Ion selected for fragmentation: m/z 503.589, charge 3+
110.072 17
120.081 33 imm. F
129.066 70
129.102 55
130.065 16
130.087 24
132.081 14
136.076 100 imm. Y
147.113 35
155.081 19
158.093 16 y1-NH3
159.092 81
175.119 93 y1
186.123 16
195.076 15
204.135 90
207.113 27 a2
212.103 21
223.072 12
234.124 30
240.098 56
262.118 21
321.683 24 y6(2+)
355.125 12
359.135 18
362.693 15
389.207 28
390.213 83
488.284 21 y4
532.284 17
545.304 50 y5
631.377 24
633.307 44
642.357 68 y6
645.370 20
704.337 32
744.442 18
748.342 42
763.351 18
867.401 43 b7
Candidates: {"YADRFVDPGVVDR": "strong"}
PTMs: none | Formula: C67H101N19O21 | Calculated monoisotopic mass: 1507.7419 Da | Explained intensity: 33% | Bonds covered: 4 of 12 | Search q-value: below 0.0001 | Stretches of unproven order: Y1-D7, V10-D12

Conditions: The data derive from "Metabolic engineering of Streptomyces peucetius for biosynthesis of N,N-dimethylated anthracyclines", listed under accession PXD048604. Sample source (organism): Streptomyces peucetius subsp. caesius. Protease used: trypsin. Spectra were recorded on Q Exactive HF using HCD fragmentation.